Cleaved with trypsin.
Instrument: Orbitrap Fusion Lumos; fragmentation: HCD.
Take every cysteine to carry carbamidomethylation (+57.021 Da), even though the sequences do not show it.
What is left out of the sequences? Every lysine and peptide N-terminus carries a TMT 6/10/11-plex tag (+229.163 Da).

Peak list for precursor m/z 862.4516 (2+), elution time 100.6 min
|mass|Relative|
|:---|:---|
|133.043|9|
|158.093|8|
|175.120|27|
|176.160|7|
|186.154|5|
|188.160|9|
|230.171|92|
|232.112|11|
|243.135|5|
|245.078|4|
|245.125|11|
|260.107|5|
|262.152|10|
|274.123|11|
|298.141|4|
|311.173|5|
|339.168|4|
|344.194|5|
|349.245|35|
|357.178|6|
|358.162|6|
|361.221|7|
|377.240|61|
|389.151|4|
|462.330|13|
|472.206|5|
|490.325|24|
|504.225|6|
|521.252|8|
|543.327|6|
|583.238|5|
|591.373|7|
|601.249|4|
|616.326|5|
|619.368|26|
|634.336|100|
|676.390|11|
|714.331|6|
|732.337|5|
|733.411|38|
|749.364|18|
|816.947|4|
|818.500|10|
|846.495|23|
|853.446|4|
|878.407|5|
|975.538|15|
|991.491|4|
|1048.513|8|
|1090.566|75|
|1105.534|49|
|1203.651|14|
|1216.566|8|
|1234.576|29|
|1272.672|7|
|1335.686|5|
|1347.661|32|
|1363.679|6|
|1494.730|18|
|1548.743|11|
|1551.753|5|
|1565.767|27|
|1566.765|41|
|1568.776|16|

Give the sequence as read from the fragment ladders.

The 2+ precursor ion, m/z 862.4516, has neutral mass 1722.889 Da.

The y ions, taken from the C-terminus, build up from water plus a proton (19.018):
y1 175.120: +156.102 = R
y2 262.152: +87.032 = S
y3 361.221: +99.069 = V
y4 521.252: +160.031 = C(+57.02)
y5 634.336: +113.084 = L/I
y6 749.364: +115.028 = D
y7 878.407: +129.043 = E
y8 991.491: +113.084 = L/I
y9 1048.513: +57.022 = G
y10 1105.534: +57.021 = G
y11 1234.576: +129.042 = E
y12 1347.661: +113.085 = L/I
Beyond the last y ion, up to the whole peptide (MH+): 376.23 = F with the terminal +229.16

Beginning at a proton (1.007), read the b ions from the N-terminus:
b1 377.240: +376.233 = F with the terminal +229.16
b2 490.325: +113.085 = L/I
b3 619.368: +129.043 = E
b4 676.390: +57.022 = G
b5 733.411: +57.021 = G
b6 846.495: +113.084 = L/I
b7 975.538: +129.043 = E
b8 1090.566: +115.028 = D
b9 1203.651: +113.085 = L/I
b10 1363.679: +160.028 = C(+57.02)
Mass difference, last b ion to MH+ minus H2O: 342.21 = residues left unassigned

The peptide FIEGGLEDLCVSR is the match, with a theoretical mass of 1722.881 Da. The mass differences alone cannot distinguish L from I.

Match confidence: 99%
Assigned peaks:
C(cam) immonium 133.043
y1-NH3 158.093
y1 175.120
intact tag 230.171
CV-CO internal 232.112
IE internal 243.135
ED internal 245.078
y2-NH3 245.125
CV internal 260.107
y2 262.152
LC internal 274.123
y3-NH3 344.194
a1 349.245
IEGG internal 357.178
LED internal 358.162
y3 361.221
b1 377.240
DLC internal 389.151
a2 462.330
b2 490.325
y4-NH3 504.225
y4 521.252
a3 591.373
y5-H2O 616.326
b3 619.368
y5 634.336
b4 676.390
y6-NH3 732.337
b5 733.411
y6 749.364
a6 818.500
b6 846.495
p-H2O²⁺ 853.446
y7 878.407
b7 975.538
y8 991.491
y9 1048.513
b8 1090.566
y10 1105.534
b9 1203.651
y11-H2O 1216.566
y11 1234.576
a10 1335.686
y12 1347.661
b10 1363.679